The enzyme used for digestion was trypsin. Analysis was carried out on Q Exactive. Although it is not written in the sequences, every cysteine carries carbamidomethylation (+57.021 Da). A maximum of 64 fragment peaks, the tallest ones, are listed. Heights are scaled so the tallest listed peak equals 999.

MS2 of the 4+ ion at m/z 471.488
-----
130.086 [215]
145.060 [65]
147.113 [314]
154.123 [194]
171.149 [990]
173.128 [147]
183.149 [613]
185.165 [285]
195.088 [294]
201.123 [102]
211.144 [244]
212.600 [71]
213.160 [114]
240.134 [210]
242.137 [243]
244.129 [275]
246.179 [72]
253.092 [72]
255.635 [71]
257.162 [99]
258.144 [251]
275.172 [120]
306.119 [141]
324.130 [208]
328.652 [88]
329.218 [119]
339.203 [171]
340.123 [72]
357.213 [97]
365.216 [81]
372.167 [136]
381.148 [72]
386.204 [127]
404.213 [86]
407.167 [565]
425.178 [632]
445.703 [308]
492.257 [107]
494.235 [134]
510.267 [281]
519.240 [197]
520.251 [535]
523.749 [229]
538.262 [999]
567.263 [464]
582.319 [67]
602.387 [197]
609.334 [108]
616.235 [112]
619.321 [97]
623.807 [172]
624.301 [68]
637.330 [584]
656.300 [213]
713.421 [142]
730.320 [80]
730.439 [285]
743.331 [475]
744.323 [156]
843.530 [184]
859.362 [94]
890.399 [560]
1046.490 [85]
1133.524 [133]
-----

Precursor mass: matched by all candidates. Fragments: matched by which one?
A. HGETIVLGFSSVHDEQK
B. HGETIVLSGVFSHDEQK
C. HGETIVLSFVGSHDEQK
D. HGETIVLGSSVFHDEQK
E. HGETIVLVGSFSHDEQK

HGETIVLSGVFSHDEQK, candidate B.

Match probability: 0.99
Identified fragments: y1-NH3 = 130.086, int(SG) = 145.060, y1 = 147.113, int(LS-CO) = 173.128, int(IV-CO) = 185.165, b2 = 195.088, int(LS) = 201.123, int(IV) = 213.160, int(SGV) = 244.129, int(HD) = 253.092, y2-H2O = 257.162, y2-NH3 = 258.144, y2 = 275.172, b3-H2O = 306.119, b3 = 324.130, y5 2+ = 328.652, int(SHD) = 340.123, int(VLSG) = 357.213, y6 2+ = 372.167, y3-H2O = 386.204, y3 = 404.213, b4-H2O = 407.167, b4 = 425.178, y7 2+ = 445.703, a5 = 510.267, y4 = 519.240, b5-H2O = 520.251, y9 2+ = 523.749, b5 = 538.262, y10 2+ = 567.263, a6 = 609.334, b6-H2O = 619.321, y11 2+ = 623.807, b6 = 637.330, y5 = 656.300, y6 = 743.331, y7 = 890.399, y9 = 1046.490, y10 = 1133.524